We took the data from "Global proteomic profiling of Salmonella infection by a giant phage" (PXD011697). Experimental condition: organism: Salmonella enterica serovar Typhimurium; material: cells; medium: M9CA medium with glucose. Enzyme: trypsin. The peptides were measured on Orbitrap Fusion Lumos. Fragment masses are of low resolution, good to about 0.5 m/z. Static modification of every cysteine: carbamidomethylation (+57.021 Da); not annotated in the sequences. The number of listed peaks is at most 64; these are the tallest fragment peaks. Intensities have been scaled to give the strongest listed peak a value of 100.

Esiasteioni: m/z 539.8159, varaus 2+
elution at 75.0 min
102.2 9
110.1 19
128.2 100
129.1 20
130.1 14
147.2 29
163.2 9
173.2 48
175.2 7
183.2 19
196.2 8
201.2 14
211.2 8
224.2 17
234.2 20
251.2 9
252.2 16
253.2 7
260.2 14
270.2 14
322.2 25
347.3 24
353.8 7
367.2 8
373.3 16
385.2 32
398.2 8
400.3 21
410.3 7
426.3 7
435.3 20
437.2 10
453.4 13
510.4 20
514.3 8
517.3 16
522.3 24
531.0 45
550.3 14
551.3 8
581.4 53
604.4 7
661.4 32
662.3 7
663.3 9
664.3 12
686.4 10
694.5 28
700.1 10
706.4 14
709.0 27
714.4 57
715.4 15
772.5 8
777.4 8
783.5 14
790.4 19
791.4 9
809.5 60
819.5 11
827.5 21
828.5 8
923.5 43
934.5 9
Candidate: [Acetyl]-LNDIAHLLK (confidence 0.60)
Peak identities: a1 = 128.2, y7 = 809.5, y5 = 581.4, prec-H2O++ = 531.0, y8 = 923.5, b3 = 385.2, y1 = 147.2, y6 = 694.5, y4 = 510.4, immonium H = 110.1, b2-H2O = 252.2, y3 = 373.3, y2 = 260.2, b6 = 706.4, b2 = 270.2, b7 = 819.5, b3-H2O = 367.2, b7++ = 410.3, b6++ = 353.8